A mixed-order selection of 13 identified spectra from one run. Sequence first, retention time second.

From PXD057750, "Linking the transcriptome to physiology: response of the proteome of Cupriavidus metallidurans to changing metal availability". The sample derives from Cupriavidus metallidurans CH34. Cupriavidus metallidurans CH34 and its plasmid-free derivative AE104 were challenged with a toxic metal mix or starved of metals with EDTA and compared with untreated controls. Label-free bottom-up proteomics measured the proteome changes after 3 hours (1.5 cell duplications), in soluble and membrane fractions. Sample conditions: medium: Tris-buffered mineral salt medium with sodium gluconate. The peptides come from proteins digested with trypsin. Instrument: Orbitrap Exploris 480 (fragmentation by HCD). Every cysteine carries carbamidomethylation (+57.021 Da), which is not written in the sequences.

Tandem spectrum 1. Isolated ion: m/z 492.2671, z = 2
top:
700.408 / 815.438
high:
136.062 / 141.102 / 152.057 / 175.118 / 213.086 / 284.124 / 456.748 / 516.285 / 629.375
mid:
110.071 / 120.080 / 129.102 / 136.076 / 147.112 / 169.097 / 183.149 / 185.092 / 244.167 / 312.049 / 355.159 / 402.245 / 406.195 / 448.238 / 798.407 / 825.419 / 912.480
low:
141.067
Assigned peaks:
ion	m/z
y7	815.438
y6	700.408
y4	516.285
a2	141.102
b3	284.124
y5	629.375
internal PD	213.086
y8^2	456.748
y1	175.118
internal PD-28	185.092
b2	169.097
y8	912.480
b4	355.159
y7-17	798.407
y3	402.245
y8-17^2	448.238
Top hit: APDALNNLR, probability 99%
Recorded at 41.6 min

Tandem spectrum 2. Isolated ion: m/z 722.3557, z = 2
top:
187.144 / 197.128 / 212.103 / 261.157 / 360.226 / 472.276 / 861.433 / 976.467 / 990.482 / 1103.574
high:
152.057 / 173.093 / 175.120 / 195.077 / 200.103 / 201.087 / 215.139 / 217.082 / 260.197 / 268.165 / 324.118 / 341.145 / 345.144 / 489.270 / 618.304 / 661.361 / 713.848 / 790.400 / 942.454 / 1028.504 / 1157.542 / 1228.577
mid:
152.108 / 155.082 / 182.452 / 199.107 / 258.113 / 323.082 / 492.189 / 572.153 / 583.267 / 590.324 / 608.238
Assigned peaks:
ion	m/z
y10	990.482
y9	861.433
y11	1103.574
b2	212.103
b2-17	195.077
b3-17	324.118
b3	341.145
y1	175.120
y8	790.400
y7	661.361
y5	489.270
p-17^2	713.848
y6	590.324
b5	583.267
Top hit: NPELEAEATASGVR, probability 99%
Recorded at 48.4 min

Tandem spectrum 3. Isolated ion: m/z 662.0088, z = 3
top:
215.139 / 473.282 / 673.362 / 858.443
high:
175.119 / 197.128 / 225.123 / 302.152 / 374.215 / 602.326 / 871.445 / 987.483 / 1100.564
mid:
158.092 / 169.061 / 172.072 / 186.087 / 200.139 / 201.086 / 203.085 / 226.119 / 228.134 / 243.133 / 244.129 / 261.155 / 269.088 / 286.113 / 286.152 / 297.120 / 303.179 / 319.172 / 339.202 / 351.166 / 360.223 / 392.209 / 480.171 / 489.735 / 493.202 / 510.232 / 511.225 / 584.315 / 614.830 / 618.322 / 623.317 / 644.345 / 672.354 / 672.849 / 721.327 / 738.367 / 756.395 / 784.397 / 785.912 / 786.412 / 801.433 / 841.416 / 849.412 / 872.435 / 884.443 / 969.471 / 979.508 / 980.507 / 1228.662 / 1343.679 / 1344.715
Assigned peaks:
ion	m/z
a2	215.139
y6	673.362
y8	858.443
y4	473.282
y9	987.483
y5	602.326
y3	374.215
y10	1100.564
y1	175.119
b2-18	225.123
y16^2	871.445
b2	243.133
internal GQ	186.087
b16^2	841.416
internal DK	244.129
internal GN	172.072
b6-18	623.317
b5-18	510.232
y12	1343.679
y7-18^2	392.209
internal GNN	286.113
y7-17	784.397
y9-18	969.471
y11	1228.662
y2-17	286.152
y2	303.179
b9-17	980.507
b9-18	979.508
internal AE	201.086
internal NL	228.134
y11^2	614.830
y5-18	584.315
y14^2 iso1	786.412
internal NL-28	200.139
y1-17	158.092
y14^2	785.912
y12^2	672.354
b8	884.443
Top hit: ELGNNLDKLEGQAEVAQR, probability 99%
Recorded at 64.9 min

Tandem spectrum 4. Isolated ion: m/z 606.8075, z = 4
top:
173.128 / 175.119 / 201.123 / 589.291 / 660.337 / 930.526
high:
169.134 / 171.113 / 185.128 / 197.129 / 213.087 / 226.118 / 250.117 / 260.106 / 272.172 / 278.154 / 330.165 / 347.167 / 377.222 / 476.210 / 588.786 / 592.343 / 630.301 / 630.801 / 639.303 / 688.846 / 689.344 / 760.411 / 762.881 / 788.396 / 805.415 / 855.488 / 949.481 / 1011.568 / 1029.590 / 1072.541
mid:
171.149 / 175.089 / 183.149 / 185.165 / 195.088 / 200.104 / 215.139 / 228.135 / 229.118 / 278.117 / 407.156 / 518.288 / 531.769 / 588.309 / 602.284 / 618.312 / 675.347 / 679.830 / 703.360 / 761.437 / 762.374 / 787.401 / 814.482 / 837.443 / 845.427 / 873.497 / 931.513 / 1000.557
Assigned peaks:
ion	m/z
y1	175.119
y5	589.291
y6	660.337
b12-17^2	630.801
b12-18^2	630.301
b12^2	639.303
y7	788.396
y4	476.210
b11^2	588.786
y3	347.167
b13^2	688.846
b14^2 iso1	762.881
b10^2	531.769
b13-18^2	679.830
b14^2	762.374
b2	195.088
Top hit: HGITGVLCHSNTVFLQALEGDR, probability 99%
Recorded at 109.7 min

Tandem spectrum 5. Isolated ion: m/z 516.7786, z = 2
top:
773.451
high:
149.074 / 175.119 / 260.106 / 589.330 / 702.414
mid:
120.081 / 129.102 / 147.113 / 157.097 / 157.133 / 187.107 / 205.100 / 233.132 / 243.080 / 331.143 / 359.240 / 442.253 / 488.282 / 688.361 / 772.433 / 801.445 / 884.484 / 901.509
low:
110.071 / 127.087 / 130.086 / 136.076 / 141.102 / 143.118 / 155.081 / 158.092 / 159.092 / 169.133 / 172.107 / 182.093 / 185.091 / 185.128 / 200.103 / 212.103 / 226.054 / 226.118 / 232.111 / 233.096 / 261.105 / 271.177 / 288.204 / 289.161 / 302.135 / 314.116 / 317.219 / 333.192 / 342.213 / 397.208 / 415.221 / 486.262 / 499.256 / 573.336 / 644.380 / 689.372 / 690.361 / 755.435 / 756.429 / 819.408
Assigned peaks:
ion	m/z
y7	773.451
b2	260.106
y5	589.330
y6	702.414
y1	175.119
y8-17	884.484
b3	331.143
b2-17	243.080
y8	901.509
y3	359.240
y4	488.282
y8-18^2	442.253
internal AL-28	157.133
internal TEA	302.135
y3-17	342.213
internal AL	185.128
internal QA	200.103
y2-17	271.177
y1-17	158.092
a2	232.111
b3-17	314.116
y2	288.204
internal ALTE	415.221
y7-18	755.435
y7-17	756.429
internal QA-28	172.107
Top hit: MQALTEAIR, probability 99%
Recorded at 53.5 min

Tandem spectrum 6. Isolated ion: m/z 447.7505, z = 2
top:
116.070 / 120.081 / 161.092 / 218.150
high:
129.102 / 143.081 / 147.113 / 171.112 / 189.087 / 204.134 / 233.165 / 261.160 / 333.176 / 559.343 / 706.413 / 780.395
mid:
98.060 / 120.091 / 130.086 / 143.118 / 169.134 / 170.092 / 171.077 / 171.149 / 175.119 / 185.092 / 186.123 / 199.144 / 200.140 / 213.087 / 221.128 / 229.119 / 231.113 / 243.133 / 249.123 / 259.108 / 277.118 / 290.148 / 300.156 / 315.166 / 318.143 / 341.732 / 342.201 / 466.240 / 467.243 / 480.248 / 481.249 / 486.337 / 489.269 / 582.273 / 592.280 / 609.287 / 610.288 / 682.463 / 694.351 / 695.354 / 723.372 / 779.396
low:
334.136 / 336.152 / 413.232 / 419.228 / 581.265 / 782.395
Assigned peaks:
ion	m/z
imm. F	120.081
y2	218.150
a2	161.092
y3	333.176
y6	706.413
internal FI-28	233.165
y5	559.343
y1-18	129.102
b2	189.087
y1	147.113
internal FI	261.160
internal LDA	300.156
b3-18	318.143
internal TF-28	221.128
y3-18	315.166
y1-17	130.086
b2-18	171.077
internal ILD	342.201
internal TF	249.123
internal TF-18	231.113
internal LD	229.119
internal FILD	489.269
y2-18	200.140
b3	336.152
Top hit: STFILDAK, probability 99%
Recorded at 58.7 min

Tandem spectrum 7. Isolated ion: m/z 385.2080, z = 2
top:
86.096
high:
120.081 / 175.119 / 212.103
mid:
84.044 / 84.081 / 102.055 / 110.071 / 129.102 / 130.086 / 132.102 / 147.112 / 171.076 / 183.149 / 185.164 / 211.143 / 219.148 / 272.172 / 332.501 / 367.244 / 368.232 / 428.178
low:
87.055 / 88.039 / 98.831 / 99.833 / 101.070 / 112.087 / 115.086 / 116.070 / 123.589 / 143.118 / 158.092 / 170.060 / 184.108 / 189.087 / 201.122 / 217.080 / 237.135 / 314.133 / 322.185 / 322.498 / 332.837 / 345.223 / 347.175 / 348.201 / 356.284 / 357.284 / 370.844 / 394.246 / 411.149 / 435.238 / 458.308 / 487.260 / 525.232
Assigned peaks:
ion	m/z
imm. L/I	86.096
y1	132.102
b4	428.178
b5	525.232
a2	189.087
b2	217.080
imm. D	88.039
imm. N	87.055
b3	314.133
b4-17	411.149
Top hit: TDPNPIL, probability 95%
Recorded at 61.5 min

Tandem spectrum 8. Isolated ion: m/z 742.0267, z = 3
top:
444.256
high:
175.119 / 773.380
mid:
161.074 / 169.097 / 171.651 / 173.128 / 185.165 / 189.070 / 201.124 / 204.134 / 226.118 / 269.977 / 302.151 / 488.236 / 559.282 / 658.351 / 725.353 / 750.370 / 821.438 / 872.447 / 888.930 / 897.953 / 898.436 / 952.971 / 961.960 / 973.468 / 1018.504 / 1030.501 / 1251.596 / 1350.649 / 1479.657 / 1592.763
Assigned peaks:
ion	m/z
y4	444.256
y7	773.380
y1	175.119
b2	189.070
y6	658.351
a2	161.074
y17^2	1018.504
y16^2	961.960
b8^2	488.236
y8	872.447
internal PQ	226.118
b3	302.151
y16-18^2	952.971
internal PA	169.097
b6	750.370
internal TV-28	173.128
b10	1251.596
y5	559.282
internal TV	201.124
y15-17^2	888.930
Top hit: GMIEYRPQFETVDVDPATR, probability 99%
Recorded at 90.2 min

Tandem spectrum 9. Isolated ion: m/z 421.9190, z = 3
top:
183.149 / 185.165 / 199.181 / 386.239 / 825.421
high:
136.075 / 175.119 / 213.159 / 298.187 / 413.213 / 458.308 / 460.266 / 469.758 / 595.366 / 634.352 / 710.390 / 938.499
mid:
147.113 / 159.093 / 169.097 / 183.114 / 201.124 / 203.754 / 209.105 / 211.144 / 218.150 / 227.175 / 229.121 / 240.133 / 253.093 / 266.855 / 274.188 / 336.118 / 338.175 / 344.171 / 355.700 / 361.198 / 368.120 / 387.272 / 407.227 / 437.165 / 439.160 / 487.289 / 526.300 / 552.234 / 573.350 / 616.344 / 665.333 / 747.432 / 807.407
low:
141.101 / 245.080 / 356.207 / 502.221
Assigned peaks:
ion	m/z
a2	185.165
y7	825.421
internal LL-28	199.181
y1	175.119
y5	595.366
y8^2	469.758
y4	458.308
b2	213.159
y7^2	413.213
y8	938.499
y5^2	298.187
y6	710.390
internal LL	227.175
y3	387.272
y6^2	355.700
y9^2	526.300
y2	274.188
internal DDHA	439.160
internal DDH	368.120
y7-18	807.407
internal DH	253.093
internal HA	209.105
Top hit: VLLIDDHALVR, probability 99%
Recorded at 80.2 min

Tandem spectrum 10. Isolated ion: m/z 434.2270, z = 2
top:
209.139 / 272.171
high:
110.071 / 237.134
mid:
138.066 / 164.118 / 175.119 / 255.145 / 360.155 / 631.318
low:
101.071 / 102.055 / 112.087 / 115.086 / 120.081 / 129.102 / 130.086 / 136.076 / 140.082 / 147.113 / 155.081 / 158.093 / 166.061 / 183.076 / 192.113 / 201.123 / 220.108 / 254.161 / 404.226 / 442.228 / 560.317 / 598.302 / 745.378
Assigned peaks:
ion	m/z
y2	272.171
a2	209.139
b2	237.134
imm. H	110.071
y1	175.119
y5	631.318
y2-17	255.145
internal PFD	360.155
imm. F	120.081
y2-18	254.161
y1-17	158.093
imm. R-17	112.087
Top hit: HVPFDPR, probability 95%
Recorded at 33.8 min

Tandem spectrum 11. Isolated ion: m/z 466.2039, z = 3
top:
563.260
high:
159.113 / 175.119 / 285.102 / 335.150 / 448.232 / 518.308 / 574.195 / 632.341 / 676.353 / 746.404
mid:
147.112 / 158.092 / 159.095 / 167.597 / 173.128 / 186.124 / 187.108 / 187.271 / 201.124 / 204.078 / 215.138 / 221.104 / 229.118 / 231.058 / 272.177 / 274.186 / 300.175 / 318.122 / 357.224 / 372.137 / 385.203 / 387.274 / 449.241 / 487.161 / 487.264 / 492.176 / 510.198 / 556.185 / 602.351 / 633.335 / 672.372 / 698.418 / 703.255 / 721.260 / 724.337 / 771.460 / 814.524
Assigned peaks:
ion	m/z
y4	563.260
y3	448.232
y1	175.119
b5	574.195
y5	676.353
b2	285.102
y2	335.150
b5-18	556.185
b6	721.260
b2-64	221.104
internal LD-28	201.124
y2-17	318.122
b6-18	703.255
b4	487.161
b3	372.137
internal LD	229.118
y1-17	158.092
b5-64	510.198
Top hit: M[+15.9949]HSDSFLDLCR, probability 99%
Recorded at 61.5 min

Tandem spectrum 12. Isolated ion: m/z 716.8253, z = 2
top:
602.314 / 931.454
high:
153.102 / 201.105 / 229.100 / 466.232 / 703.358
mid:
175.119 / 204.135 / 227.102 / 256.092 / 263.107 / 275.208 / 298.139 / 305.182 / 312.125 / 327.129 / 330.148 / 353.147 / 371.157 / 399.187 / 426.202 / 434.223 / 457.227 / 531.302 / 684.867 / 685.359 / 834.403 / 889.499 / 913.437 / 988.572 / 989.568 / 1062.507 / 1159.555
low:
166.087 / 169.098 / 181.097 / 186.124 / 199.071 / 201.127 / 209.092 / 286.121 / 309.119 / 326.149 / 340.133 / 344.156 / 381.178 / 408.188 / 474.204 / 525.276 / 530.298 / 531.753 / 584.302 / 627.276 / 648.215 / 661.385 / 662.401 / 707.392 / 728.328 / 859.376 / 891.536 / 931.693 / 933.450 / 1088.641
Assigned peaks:
ion	m/z
y9	931.454
y6	602.314
internal PM-28	201.105
y9^2	466.232
internal PM	229.100
y7	703.358
internal EP	227.102
y11	1159.555
y9-18	913.437
b3-18	256.092
y8	834.403
internal PMT	330.148
y3	305.182
y7-18	685.359
y10	1062.507
y2	204.135
y9-18^2	457.227
y4	434.223
b4-18	353.147
internal PAE	298.139
b4	371.157
internal TPAE	399.187
internal PA	169.098
y2-18	186.124
y6-18	584.302
y10^2	531.753
internal EP-18	209.092
Top hit: GSEPMPMTPAETGK, probability 99%
Probable second peptide in the scan: QSQVVIDSIADKK (2+), giving y2 275.208, b3 344.156, y6 661.385, y8 889.499, y9 988.572
Recorded at 44.2 min

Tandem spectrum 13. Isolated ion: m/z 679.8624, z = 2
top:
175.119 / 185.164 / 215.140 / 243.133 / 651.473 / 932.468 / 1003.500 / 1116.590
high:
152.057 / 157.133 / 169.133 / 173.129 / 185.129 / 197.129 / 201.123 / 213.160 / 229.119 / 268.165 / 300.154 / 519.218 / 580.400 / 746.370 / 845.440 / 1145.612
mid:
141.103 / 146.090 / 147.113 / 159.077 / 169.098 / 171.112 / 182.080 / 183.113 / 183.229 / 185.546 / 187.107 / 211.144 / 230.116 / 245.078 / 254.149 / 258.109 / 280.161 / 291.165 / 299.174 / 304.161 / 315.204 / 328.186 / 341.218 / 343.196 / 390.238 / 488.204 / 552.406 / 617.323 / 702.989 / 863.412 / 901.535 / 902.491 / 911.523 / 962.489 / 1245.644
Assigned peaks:
ion	m/z
b2	243.133
y8	932.468
a2	215.140
y10	1116.590
y1	175.119
y9	1003.500
y7	845.440
y6	746.370
y2	304.161
y5	617.323
y11	1245.644
Top hit: LELASVELAEER, probability 99%
Recorded at 83.7 min